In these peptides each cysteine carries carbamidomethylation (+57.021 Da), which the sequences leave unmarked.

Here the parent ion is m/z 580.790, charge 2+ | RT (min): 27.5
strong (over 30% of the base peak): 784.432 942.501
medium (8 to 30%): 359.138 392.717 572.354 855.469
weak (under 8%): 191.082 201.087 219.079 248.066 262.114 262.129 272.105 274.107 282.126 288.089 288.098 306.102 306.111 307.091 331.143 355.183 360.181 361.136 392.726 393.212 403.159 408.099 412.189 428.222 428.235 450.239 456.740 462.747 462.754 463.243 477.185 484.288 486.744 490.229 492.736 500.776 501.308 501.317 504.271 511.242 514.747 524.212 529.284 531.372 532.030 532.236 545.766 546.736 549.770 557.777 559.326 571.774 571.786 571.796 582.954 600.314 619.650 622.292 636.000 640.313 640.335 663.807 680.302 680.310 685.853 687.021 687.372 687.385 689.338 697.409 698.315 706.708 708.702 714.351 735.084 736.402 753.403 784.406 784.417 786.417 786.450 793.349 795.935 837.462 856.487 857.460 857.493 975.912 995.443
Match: SMSAPDAQVVR
Confidence: 0.99
Mods: none
Molecular formula: C47H81N15O17S
Intensity explained: 68%
Backbone bonds with an ion: 6 of 10
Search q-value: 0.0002
Residues whose order the peaks leave open: S1-M2, Q8-R11
What each peak is:
501.32: y4+
572.35: y5+
687.39: y6+
784.43: y7+
392.72: y7++
855.47: y8+
428.24: y8++
942.50: y9+
219.08: b2+
306.11: b3+
484.29: y4-NH3+
837.46: y8-H2O+
462.75: y9-H2O++
463.24: y9-NH3++
288.10: b3-H2O+
359.14: b4-H2O+
191.08: a2+
571.79: prec-H2O++

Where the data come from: Species of origin: Candidatus Lokiarchaeum ossiferum. Experimental condition: material: formaldehyde-crosslinked cell lysate; treatment: IgG beads (control); extract: immunoprecipitation, on-bead digest. Proteins were subjected to digestion with trypsin. Instrument used: timsTOF HT.